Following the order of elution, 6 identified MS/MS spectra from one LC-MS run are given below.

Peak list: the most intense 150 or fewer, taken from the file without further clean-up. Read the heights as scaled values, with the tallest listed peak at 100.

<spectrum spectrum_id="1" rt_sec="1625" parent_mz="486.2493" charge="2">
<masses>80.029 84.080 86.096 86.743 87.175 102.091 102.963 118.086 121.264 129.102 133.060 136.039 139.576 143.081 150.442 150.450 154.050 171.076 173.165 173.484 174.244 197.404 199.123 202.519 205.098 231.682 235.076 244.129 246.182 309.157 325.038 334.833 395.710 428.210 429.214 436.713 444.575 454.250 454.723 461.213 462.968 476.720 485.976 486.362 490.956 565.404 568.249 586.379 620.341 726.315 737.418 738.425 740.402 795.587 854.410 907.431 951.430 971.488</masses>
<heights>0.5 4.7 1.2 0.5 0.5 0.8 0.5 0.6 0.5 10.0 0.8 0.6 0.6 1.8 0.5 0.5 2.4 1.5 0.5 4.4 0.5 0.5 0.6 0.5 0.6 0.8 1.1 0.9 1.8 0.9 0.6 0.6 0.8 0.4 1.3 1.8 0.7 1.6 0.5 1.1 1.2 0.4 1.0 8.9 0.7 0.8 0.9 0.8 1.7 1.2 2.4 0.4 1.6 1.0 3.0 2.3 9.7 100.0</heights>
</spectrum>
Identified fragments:
118.086,y(1)
246.182,y(2)
737.418,y(6)
235.076,b(2)
726.315,b(6)
854.410,b(7)
171.076,b(2)-CH4SO
454.250,parent-CH4SO++
971.488,parent
84.080,imm. K-NH3
738.425,y(6) iso1
Best match: SM(+15.99)DKTFKV (good)
Modified residues: oxidation on M2
Matched intensity: 63%
Source protein: WD repeat-containing protein 25 (WDR25, Q64LD2)
Order not shown by the fragments: S1-M2, D3-F6

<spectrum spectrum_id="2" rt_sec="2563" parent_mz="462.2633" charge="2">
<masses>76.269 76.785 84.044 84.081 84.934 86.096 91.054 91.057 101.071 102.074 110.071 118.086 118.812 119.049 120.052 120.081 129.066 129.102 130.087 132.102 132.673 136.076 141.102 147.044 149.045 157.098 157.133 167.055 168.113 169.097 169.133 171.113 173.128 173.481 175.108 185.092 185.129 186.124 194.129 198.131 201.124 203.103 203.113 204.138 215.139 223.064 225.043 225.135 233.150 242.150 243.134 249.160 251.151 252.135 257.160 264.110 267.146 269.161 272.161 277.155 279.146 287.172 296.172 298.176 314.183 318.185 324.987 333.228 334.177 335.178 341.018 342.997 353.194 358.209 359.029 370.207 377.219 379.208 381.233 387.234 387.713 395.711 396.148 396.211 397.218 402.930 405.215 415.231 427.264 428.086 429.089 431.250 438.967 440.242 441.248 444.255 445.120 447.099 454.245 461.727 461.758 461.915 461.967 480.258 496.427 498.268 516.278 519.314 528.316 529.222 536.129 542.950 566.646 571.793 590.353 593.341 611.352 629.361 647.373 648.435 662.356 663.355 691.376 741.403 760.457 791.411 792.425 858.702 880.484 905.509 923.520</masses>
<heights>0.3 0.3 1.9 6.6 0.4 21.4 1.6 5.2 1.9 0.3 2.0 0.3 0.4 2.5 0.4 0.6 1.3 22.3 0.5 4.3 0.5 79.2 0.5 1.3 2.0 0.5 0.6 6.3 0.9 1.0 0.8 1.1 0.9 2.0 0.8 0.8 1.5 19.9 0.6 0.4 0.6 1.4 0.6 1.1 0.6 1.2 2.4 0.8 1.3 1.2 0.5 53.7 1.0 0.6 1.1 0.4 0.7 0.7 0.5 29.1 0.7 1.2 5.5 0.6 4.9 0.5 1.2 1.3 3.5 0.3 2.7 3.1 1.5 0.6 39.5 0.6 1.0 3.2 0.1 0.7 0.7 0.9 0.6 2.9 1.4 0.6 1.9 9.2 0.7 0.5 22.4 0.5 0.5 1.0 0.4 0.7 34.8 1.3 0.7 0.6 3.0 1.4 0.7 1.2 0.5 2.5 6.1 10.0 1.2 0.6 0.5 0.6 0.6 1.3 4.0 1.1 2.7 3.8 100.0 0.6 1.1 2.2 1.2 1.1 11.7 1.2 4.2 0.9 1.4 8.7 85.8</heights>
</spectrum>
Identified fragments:
132.102,y(1)
233.150,y(2)
519.314,y(5)
590.353,y(6)
647.373,y(7)
760.457,y(8)
277.155,b(2)
334.177,b(3)
405.215,b(4)
691.376,b(7)
792.425,b(8)
215.139,y(2)-H2O
629.361,y(7)-H2O
387.713,b(8)-H2O++
249.160,a(2)
377.219,a(4)
923.520,parent
101.071,internal-GA-CO
129.066,internal-GA
171.113,internal-LG
175.108,internal-TT-CO
185.092,internal-TT-H2O
186.124,internal-GK
203.103,internal-TT
242.150,internal-LGA
257.160,internal-AGK
269.161,internal-GKT-H2O
287.172,internal-GKT
314.183,internal-GAGK
358.209,internal-AGKT
84.081,imm. K-NH3
86.096,imm. L/I
136.076,imm. Y
102.074,internal-GA-CO iso1
335.178,b(3) iso1
Best match: YLGAGKTTL (firm)
Modified residues: none
Matched intensity: 65%
Order not shown by the fragments: G5-T7

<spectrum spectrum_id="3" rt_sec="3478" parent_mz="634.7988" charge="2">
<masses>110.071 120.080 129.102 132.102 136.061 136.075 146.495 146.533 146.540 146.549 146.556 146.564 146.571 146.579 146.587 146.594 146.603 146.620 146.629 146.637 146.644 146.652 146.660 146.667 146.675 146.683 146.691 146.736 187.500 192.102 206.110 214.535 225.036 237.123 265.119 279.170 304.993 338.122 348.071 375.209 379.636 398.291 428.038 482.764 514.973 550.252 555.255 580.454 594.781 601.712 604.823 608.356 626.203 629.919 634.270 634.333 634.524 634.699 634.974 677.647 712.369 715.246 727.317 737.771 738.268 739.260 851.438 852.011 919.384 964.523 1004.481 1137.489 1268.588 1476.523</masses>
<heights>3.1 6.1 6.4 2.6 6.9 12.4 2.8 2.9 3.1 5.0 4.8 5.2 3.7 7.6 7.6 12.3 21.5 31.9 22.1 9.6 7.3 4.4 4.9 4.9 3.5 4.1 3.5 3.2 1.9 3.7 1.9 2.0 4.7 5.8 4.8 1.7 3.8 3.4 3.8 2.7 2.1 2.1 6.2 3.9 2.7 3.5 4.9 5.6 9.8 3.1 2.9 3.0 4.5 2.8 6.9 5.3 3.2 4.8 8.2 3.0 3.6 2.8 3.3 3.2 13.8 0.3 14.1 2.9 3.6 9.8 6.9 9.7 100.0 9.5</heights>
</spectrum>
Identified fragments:
132.102,y(1)
279.170,y(2)
712.369,y(6)
1004.481,y(8)
265.119,b(2)
919.384,b(7)
1137.489,b(9)
237.123,a(2)
1268.588,parent
120.080,imm. F
136.075,imm. Y
Best match: YTYESKM(+15.99)AFL (good)
Modified residues: oxidation on M7
Matched intensity: 30%
Source protein: Nuclear pore complex protein Nup205 (NUP205, Q92621)
Order not shown by the fragments: Y1-T2, Y3-E4, S5-M7

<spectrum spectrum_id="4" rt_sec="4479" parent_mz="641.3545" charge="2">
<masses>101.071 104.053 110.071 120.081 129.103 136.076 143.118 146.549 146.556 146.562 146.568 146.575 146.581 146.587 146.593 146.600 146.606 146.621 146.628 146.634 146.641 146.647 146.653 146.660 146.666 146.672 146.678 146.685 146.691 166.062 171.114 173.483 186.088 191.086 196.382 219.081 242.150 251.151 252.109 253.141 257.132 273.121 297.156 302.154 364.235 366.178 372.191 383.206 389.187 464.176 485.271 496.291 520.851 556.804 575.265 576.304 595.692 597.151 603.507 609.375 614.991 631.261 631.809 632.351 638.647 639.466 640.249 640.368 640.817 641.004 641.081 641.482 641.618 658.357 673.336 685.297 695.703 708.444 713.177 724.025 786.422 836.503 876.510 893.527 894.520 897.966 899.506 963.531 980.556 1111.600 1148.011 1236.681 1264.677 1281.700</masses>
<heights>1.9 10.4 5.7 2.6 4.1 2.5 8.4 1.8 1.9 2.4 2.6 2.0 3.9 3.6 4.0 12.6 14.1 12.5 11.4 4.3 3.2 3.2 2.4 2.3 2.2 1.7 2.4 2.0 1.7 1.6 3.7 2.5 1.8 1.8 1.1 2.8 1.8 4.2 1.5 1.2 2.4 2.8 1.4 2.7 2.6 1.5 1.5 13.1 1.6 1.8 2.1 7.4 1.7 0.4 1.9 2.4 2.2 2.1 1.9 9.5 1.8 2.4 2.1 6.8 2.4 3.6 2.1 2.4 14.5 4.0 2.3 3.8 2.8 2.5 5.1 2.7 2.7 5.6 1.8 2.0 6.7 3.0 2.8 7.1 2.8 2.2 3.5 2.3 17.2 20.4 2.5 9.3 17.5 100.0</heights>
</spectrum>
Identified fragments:
383.206,y(3)
496.291,y(4)
609.375,y(5)
708.444,y(6)
836.503,y(7)
893.527,y(8)
980.556,y(9)
1111.600,y(10)
171.114,b(2)
302.154,b(3)
389.187,b(4)
673.336,b(7)
786.422,b(8)
899.506,b(9)
366.178,y(3)-NH3
963.531,y(9)-NH3
143.118,a(2)
632.351,parent-H2O++
1281.700,parent
273.121,internal-SGQ
364.235,internal-IIH
372.191,internal-SGQV
101.071,imm. Q
104.053,imm. M
110.071,imm. H
Best match: GLMSGQVIIHNI (firm)
Modified residues: none
Matched intensity: 51%
Source protein: WD repeat-containing protein 36 (WDR36, Q8NI36)
Order not shown by the fragments: G1-L2, H10-I12

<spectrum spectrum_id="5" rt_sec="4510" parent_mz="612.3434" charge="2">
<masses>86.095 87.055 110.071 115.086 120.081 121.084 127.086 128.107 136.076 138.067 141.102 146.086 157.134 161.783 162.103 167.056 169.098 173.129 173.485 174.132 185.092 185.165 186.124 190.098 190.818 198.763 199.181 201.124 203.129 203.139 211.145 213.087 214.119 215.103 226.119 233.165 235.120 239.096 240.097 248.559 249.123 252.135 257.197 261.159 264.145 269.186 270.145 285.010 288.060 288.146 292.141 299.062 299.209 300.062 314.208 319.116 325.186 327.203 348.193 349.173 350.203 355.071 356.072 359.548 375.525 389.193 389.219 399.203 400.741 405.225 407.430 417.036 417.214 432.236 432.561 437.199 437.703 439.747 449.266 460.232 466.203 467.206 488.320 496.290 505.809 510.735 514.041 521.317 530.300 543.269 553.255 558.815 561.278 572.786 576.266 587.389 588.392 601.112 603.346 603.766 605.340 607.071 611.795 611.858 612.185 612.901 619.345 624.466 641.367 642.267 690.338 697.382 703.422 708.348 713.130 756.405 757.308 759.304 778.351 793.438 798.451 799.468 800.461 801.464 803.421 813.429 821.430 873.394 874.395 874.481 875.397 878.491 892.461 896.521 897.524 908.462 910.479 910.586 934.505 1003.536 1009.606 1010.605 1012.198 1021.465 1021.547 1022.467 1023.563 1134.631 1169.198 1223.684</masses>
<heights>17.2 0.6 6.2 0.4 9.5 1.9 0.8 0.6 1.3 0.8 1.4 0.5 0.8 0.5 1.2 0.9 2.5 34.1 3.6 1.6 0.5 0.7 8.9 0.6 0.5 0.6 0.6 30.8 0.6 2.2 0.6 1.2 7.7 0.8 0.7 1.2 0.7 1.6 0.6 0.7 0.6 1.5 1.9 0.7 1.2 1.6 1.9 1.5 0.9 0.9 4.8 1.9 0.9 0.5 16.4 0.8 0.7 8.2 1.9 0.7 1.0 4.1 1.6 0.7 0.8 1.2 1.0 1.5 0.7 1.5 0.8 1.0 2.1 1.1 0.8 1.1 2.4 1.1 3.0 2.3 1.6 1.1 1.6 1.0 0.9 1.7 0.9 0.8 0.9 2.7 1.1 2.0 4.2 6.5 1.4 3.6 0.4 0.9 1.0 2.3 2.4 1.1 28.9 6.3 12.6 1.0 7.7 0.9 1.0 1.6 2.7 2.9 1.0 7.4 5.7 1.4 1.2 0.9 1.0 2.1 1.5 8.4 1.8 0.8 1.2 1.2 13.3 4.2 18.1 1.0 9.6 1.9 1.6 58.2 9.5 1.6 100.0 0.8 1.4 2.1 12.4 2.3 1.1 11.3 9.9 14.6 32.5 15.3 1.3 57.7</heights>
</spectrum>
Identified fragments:
203.139,y(2)
619.345,y(6)
756.405,y(7)
813.429,y(8)
910.479,y(9)
1023.563,y(10)
201.124,b(2)
314.208,b(3)
605.340,b(6)
874.481,b(9)
1021.547,b(10)
1134.631,b(11)
892.461,y(9)-H2O
1003.536,b(10)-H2O
558.815,b(11)-H2O++
173.129,a(2)
1223.684,parent
141.102,internal-PA-CO
169.098,internal-PA
211.145,internal-IP
233.165,internal-FL-CO
235.120,internal-HP
249.123,internal-TF
252.135,internal-PAT-H2O
261.159,internal-FL
270.145,internal-PAT
292.141,internal-PGH
389.193,internal-PGHP
405.225,internal-IPGH
417.214,internal-PATF
460.232,internal-PGHPA
530.300,internal-PATFL
561.278,internal-PGHPAT
86.095,imm. L/I
110.071,imm. H
120.081,imm. F
121.084,imm. F iso1
174.132,a(2) iso1
Best match: SIIPGHPATFLA (firm)
Modified residues: none
Matched intensity: 51%
Source protein: G patch domain-containing protein 8 (GPATCH8, Q9UKJ3)
Order not shown by the fragments: S1-I2, P7-T9

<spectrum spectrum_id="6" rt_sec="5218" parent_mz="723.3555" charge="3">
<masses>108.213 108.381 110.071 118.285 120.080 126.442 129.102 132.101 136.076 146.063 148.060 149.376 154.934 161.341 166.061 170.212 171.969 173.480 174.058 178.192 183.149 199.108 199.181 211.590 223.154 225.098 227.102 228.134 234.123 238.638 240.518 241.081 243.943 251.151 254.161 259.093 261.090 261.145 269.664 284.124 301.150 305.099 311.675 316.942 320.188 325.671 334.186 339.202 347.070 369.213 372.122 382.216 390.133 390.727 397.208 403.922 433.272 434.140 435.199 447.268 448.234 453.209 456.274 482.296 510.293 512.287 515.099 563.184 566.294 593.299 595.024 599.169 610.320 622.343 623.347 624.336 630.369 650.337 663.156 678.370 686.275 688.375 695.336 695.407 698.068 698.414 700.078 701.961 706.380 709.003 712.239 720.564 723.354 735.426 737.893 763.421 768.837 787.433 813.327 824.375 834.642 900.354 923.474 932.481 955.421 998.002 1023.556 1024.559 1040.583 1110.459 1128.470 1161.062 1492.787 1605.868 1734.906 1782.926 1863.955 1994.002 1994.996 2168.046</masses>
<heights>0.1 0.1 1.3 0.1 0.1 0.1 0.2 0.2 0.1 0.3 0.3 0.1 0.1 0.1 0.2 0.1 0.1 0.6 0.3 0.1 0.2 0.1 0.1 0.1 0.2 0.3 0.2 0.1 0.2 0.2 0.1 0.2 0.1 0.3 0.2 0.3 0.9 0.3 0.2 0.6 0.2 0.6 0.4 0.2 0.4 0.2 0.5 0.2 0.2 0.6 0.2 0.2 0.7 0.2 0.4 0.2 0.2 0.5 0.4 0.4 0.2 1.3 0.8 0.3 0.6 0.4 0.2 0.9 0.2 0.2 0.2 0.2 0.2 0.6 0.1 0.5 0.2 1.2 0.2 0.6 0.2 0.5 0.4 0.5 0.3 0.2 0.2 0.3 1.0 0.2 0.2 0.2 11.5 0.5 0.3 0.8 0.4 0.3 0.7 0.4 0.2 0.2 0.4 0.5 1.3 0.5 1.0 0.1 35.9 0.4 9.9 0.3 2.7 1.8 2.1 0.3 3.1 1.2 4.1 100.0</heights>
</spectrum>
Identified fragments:
148.060,y(1)
261.145,y(2)
787.433,y(6)
1040.583,y(8)
678.370,y(11)++
1492.787,y(12)
1605.868,y(13)
1734.906,y(14)
1863.955,y(15)
932.481,y(15)++
1994.996,y(16)
998.002,y(16)++
174.058,b(1)
305.099,b(2)
434.140,b(3)
563.184,b(4)
813.327,b(6)
900.354,b(7)
1128.470,b(9)
1023.556,y(8)-NH3
512.287,y(8)-NH3++
737.893,y(12)-H2O++
923.474,y(15)-H2O++
1110.459,b(9)-H2O
146.063,a(1)
723.354,parent+++
2168.046,parent
372.122,internal-MEE-H2O
390.133,internal-MEE
453.209,internal-HSLD
110.071,imm. H
1024.559,y(8)-NH3 iso1
Best match: (+42.01)-MMEELHSLDPRRQELLE (good)
Modified residues: acetylation on the N-terminus
Matched intensity: 87%
Source protein: Serine/threonine-protein kinase tousled-like 2 (TLK2, Q86UE8)
Order not shown by the fragments: L8-D9, P10-R11, R12-L15

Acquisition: The analysed material came from Homo sapiens. Conditions of this sample: run type: fraction series; strain: SK-N-MC expressing HLA-A*02:01; material: cells; health: Ewing sarcoma; treatment: untreated; extract: HLA class I peptides (bb7.2 immunoprecipitation); fraction: 6. Was there a digestion step? No, the peptides were measured without protease treatment. Instrument of acquisition: Orbitrap Fusion.